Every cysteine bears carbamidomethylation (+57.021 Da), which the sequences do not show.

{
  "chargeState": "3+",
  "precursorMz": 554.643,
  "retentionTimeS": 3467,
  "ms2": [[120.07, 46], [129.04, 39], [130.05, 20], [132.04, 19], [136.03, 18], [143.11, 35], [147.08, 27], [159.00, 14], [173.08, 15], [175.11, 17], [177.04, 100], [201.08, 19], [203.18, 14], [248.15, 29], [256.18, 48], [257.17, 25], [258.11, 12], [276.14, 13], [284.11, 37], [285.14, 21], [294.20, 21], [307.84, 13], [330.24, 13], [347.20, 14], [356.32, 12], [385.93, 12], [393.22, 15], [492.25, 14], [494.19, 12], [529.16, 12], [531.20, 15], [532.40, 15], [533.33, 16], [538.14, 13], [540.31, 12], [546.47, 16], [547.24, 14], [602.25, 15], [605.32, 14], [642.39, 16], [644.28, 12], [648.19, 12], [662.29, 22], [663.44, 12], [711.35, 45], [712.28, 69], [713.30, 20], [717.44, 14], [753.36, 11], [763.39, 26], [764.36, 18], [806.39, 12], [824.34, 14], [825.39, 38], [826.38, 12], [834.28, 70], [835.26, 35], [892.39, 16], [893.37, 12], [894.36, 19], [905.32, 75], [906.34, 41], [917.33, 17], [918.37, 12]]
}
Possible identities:
1. VEKGDLQETGLVVFK - 99%
PTMs: none; Molecular formula: C75H124N18O24; Backbone bonds with an ion: 10 of 14; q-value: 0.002; Order not fixed by the main ion series: V1-E2, K3-L6
Matched peaks: 120.07: imm. F; 129.04: y1-H2O; 147.08: y1; 201.08: a2; 276.14: y2-H2O; 294.20: y2; 385.93: b7++; 393.22: y3; 492.25: y4; 529.16: b5 or b10++; 605.32: y5; 642.39: b6; 644.28: y6-H2O or y12-H2O++; 662.29: y6; 663.44: y6 isotope; 717.44: y13++; 763.39: y7; 892.39: y8

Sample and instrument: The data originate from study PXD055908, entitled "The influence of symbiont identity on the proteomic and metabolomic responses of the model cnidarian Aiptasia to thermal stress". Sample organism: Exaiptasia diaphana. The study asks how the identity of the dinoflagellate symbiont (native Breviolum minutum versus non-native Symbiodinium microadriaticum or Durusdinium trenchii) shapes the host proteome and metabolome response of the anemone Aiptasia to heat stress. Inoculated anemones were kept at control temperature or ramped to 32 °C, with 5 replicate jars per symbiont and temperature, and the host fraction was analysed. Host fraction separated from symbionts by centrifugation, freeze-dried; proteins from metabolite-extraction pellet by filter-aided prep (SDC, reduction, alkylation, trypsin), C18 desalting; nanoLC C18 gradient, Orbitrap Fusion Lumos DDA top-20 HCD, ion-trap MS2. The sample: material: host tissue fraction (symbionts removed). The proteins underwent trypsin digestion. Precursors were fragmented using HCD; instrument: Orbitrap Fusion Lumos. Fragments were measured at unit resolution, so match them within 0.5 m/z.